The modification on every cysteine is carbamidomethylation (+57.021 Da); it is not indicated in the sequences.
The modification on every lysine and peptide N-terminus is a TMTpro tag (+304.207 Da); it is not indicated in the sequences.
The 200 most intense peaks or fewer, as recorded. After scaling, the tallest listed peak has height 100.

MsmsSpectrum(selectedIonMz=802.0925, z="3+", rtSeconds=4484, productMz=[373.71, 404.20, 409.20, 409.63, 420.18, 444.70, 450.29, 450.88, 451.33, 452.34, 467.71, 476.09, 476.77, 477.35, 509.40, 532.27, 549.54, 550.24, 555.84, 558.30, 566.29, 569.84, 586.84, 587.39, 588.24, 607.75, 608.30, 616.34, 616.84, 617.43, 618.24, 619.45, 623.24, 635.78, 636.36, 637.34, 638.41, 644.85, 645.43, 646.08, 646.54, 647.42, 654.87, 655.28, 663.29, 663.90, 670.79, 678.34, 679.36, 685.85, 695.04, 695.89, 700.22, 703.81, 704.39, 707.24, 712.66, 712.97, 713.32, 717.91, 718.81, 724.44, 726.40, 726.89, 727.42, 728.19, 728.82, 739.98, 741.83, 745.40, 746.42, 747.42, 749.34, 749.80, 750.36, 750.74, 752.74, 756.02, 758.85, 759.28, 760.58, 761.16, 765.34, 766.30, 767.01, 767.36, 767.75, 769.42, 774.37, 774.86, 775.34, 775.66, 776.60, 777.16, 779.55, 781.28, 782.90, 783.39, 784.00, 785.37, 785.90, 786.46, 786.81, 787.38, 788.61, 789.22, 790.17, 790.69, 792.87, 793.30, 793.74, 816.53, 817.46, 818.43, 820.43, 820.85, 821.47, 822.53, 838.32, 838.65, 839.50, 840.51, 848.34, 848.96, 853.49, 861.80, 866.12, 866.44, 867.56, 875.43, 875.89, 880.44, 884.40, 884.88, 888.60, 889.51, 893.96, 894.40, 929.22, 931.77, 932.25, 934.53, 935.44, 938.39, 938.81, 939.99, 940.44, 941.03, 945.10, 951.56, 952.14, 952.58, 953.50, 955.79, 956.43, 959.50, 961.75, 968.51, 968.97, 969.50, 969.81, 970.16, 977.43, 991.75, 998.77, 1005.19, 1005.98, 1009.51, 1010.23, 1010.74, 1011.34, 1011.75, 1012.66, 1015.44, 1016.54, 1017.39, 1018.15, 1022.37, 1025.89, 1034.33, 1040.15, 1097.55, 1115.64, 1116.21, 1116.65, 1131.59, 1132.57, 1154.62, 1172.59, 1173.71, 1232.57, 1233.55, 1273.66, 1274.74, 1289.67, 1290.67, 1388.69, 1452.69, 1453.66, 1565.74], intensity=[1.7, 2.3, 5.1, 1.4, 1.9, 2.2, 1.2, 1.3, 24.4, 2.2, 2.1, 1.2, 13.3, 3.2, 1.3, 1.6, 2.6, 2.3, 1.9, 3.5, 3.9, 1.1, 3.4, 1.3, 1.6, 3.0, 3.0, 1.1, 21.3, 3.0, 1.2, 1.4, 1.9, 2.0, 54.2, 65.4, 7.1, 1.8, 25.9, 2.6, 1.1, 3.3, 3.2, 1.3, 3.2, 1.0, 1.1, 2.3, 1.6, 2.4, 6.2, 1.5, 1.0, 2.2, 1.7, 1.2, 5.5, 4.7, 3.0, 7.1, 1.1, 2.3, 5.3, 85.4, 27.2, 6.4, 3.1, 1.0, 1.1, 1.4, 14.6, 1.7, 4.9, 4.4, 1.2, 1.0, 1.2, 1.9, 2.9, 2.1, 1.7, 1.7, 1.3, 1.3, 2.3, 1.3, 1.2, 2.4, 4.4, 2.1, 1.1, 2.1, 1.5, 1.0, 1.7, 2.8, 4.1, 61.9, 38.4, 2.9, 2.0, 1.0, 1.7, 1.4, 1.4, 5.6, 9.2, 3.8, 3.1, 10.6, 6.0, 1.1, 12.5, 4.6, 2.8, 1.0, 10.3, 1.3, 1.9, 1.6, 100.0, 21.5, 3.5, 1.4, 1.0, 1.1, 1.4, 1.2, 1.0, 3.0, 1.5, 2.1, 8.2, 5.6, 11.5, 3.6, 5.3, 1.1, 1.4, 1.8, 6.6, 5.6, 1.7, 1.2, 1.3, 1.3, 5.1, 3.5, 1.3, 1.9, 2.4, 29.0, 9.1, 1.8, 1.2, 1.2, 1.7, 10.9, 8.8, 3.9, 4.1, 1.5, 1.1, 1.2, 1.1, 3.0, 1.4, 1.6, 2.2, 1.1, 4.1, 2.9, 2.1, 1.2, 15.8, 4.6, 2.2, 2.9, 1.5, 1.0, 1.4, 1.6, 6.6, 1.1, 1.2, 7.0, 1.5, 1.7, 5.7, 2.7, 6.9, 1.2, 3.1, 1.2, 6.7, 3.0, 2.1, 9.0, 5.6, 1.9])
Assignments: 451.33 (y1), 724.44 (y3), 839.50 (y4), 952.58 (y5), 476.77 (y5^2+), 1115.64 (y6), 1172.59 (y7), 1273.66 (y8), 1388.69 (y9), 695.04 (y9^2+), 758.85 (y10^2+), 404.20 (b1), 647.42 (b3), 746.42 (b4), 817.46 (b5), 888.60 (b6), 1016.54 (b7), 1131.59 (b8), 566.29 (b8^2+), 1232.57 (b9), 616.84 (b9^2+), 1289.67 (b10), 645.43 (b10^2+), 1452.69 (b11), 726.89 (b11^2+), 783.39 (b12^2+), 884.40 (b14^2+), 934.53 (y5-18), 636.36 (b10-18^2+), 968.51 (b15-18^2+), 637.34 (y2 or y8^2+), 452.34 (y1 13C), 747.42 (b4 13C), 818.43 (b5 13C), 840.51 (y4 13C), 889.51 (b6 13C), 935.44 (y5-18 13C), 953.50 (y5 13C), 1017.39 (b7 13C), 1132.57 (b8 13C), 1173.71 (y7 13C), 1233.55 (b9 13C), 1274.74 (y8 13C), 1290.67 (b10 13C), 1453.66 (b11 13C)
Match: VQDVAAQDTGYIN[Deamidated]SWK - confident, 98%
Elemental formula: C95[13C]14H168N22[15N]4O34
Intensity explained: 61%
Cleavages seen: 14 of 15
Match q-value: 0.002

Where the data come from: Sample species: Streptomyces formicae. Conditions of this sample: material: whole-cell biomass; medium: SFM agar; time: 5 days growth. Proteins were cut into peptides with trypsin. Mass spectrometer: Orbitrap Eclipse. Fragmentation method: CID. Fragments were measured at unit resolution, so match them within 0.5 m/z.